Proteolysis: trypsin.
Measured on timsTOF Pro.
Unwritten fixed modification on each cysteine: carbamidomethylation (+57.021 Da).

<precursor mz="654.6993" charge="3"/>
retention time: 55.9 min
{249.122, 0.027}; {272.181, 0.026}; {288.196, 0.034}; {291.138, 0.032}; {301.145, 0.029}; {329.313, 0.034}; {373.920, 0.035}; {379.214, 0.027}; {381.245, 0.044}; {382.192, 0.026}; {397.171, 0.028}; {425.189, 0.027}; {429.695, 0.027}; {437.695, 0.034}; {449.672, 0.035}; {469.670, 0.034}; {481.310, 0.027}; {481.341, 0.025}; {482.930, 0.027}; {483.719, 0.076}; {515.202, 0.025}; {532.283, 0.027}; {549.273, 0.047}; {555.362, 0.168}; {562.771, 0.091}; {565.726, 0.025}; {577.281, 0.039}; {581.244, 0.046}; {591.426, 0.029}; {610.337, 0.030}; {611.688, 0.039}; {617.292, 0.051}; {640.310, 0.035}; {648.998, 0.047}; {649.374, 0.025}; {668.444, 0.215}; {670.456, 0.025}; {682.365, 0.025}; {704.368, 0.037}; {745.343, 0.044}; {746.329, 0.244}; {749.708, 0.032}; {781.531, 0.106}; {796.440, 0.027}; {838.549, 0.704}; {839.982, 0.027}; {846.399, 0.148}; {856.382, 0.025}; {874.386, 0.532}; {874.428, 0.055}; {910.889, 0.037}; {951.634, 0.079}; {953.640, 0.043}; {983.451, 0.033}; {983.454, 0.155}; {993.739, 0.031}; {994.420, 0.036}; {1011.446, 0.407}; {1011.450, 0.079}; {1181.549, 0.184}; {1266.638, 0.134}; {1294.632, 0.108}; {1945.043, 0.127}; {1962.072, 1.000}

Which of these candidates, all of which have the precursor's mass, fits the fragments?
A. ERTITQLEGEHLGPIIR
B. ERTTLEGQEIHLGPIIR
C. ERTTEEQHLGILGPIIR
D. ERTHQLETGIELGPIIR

Final answer: C, ERTTEEQHLGILGPIIR. Matched b and y ions: 4 for A, 4 for B, 14 for C and 4 for D.

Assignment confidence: high
Marked peaks: {"parent": 1962.072, "y8": 838.549, "b7": 874.386, "b6": 746.329, "y6": 668.444, "b10": 1181.549, "y5": 555.362, "a8": 983.454, "a7": 846.399, "a11": 1266.638, "b11": 1294.632, "y7": 781.531, "b9^2": 562.771, "y9": 951.634, "b8": 1011.450, "b5": 617.292, "b12^2": 704.368, "b8-NH3": 994.420, "b7^2": 437.695, "y4-NH3": 481.310, "b7-H2O": 856.382}